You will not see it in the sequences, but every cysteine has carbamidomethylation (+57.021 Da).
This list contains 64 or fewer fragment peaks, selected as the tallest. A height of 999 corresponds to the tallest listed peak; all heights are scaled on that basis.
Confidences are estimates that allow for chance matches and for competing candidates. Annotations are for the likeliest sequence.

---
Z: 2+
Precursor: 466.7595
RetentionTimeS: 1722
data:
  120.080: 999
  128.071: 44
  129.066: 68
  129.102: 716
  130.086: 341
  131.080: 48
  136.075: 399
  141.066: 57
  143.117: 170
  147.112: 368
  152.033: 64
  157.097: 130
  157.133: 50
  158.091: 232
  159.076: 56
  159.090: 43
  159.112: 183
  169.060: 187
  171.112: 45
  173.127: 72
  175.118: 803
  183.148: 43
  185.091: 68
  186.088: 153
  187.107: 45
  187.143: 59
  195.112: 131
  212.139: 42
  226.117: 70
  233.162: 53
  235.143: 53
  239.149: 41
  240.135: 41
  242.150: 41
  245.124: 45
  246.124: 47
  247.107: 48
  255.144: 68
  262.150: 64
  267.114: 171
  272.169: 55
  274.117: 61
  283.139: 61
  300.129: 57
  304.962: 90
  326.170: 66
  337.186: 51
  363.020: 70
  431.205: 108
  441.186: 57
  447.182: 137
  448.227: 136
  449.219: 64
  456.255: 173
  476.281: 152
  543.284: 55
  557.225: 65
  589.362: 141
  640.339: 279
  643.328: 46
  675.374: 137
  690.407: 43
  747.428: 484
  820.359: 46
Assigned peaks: 175.12 = y1 +R, 262.15 = y2 +S, 476.28 = y4 +TL, 589.36 = y5 +L, 690.41 = y6 +T, 747.43 = y7 +G, 186.09 = b2 +GQ, 245.12 = y2-NH3, 169.06 = b2-NH3, 158.09 = a2
Matches: {"GQGTLTLSR": 0.99}
Modified residues: none | Chemical formula: C38H69N13O14 | Precursor mass error: -4.5 ppm | Explained intensity: 26% | Protein's organism: Mus musculus | Order not fixed by the main ion series: G1-Q2, T6-L7

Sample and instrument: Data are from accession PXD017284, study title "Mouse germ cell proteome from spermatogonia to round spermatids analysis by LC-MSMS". The specimen is from Mus musculus. Sample conditions: material: male germ cells; fraction: fraction 3. enzyme=trypsin. Run on Q Exactive HF, fragmented with HCD.